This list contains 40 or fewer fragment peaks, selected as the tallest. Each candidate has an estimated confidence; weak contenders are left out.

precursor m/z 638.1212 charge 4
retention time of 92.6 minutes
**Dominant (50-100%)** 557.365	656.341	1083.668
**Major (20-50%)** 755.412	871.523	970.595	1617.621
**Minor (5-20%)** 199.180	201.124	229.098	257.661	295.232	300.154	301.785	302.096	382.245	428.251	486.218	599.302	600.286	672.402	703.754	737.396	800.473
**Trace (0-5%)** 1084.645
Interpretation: EKGIPMVLDADALLLVAKDPSLIK
How sure: 90%
Mods: none; Mass error: +0.3 ppm; Explained intensity: 75%; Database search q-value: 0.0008; Organism: Sordaria macrospora; Measured neutral mass: 2548.456 Da; Order not shown by the fragments: E1-I4, P5-M6, L8-L14, P20-K24
Annotated peaks: y5 (557.37) | y6 (672.40) | y7 (800.47) | y8 (871.52) | y9 (970.60) | y10 (1083.67) | b4 (428.25) | b6 (656.34) | b7 (755.41) | b7-H2O (737.40) | int. SL (201.12) | int. PM (229.10) | int. LDA (300.15) | int. DAD (302.10)

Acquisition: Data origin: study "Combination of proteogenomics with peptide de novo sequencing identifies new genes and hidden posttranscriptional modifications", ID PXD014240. Origin (species): Sordaria macrospora. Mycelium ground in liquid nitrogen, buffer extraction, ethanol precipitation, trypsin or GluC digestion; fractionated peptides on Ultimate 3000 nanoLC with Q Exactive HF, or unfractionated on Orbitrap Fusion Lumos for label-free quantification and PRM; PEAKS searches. Conditions of this sample: strain: R19027 (wild type); genotype: wild type; genome: PRJNA391581; material: mycelium; time: 7 days; medium: BMM liquid medium; method: trypsin digestion, pH 8. enzyme=trypsin.